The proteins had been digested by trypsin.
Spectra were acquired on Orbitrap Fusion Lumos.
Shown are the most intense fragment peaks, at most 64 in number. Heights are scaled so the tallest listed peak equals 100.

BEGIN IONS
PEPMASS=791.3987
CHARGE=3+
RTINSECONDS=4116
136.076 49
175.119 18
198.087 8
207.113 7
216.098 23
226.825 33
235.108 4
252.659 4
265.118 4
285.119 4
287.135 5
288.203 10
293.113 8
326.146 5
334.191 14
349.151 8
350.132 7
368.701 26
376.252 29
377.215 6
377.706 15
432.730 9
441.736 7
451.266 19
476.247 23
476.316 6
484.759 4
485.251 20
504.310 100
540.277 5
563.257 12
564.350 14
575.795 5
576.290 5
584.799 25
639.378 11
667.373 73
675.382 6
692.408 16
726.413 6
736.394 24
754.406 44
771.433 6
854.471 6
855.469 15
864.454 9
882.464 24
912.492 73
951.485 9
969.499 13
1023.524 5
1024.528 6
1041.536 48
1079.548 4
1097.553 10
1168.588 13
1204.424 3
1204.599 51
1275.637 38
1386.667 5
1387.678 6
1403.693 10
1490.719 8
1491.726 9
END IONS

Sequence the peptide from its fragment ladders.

With m/z 791.3987 and charge 3+, the precursor has a neutral mass of 2371.174 Da.

With water plus a proton (19.018) as the starting point, the y ladder from the C-terminus reads:
y1 175.119: +156.101 = R
y2 288.203: +113.084 = L/I
y3 451.266: +163.063 = Y
y4 564.350: +113.084 = L/I
y5 692.408: +128.058 = Q
y6 855.469: +163.061 = Y
y7 912.492: +57.023 = G
y8 1041.536: +129.044 = E
y9 1204.599: +163.063 = Y
y10 1275.637: +71.038 = A
y11 1403.693: +128.056 = Q
y12 1490.719: +87.026 = S
The gap from the last y ion to the whole peptide (MH+) is 881.46, which corresponds to a gap (residues unknown)

Reading the b ions from the N-terminus, with a proton (1.007) as the start:
b1 376.252: +375.245 = A with the terminal +304.21
b2 504.310: +128.058 = Q
b3 667.373: +163.063 = Y
b4 754.406: +87.033 = S
b5 882.464: +128.058 = Q
b6 969.499: +87.035 = S
b7 1097.553: +128.054 = Q
b8 1168.588: +71.035 = A

We match the spectrum to (tmtpro)-AQYSQSQAYEGYQLYLR, calculated mass 2371.177 Da. The mass differences alone cannot distinguish L from I.

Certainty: 99%
Fragment matches:
m/z 175.119: y1
m/z 288.203: y2
m/z 451.266: y3
m/z 564.350: y4
m/z 692.408: y5
m/z 855.469: y6
m/z 912.492: y7
m/z 1041.536: y8
m/z 1204.599: y9
m/z 1275.637: y10
m/z 1403.693: y11
m/z 1490.719: y12
m/z 376.252: b1
m/z 504.310: b2
m/z 667.373: b3
m/z 754.406: b4
m/z 882.464: b5
m/z 969.499: b6
m/z 1097.553: b7
m/z 1168.588: b8
m/z 675.382: y5-NH3
m/z 1023.524: y8-H2O
m/z 1386.667: y11-NH3
m/z 736.394: b4-H2O
m/z 864.454: b5-H2O
m/z 951.485: b6-H2O
m/z 1079.548: b7-H2O
m/z 476.316: a2
m/z 639.378: a3
m/z 726.413: a4
m/z 854.471: a5
m/z 198.087: internal-SQ-H2O
m/z 207.113: internal-AY-CO
m/z 216.098: internal-SQ
m/z 235.108: internal-AY
m/z 265.118: internal-YE-CO
m/z 287.135: internal-SQA
m/z 293.113: internal-YE
m/z 349.151: internal-GYQ
m/z 350.132: internal-YEG
m/z 136.076: Y immonium
m/z 1024.528: y8-H2O+i
m/z 1387.678: y11-NH3+i
m/z 1491.726: y12+i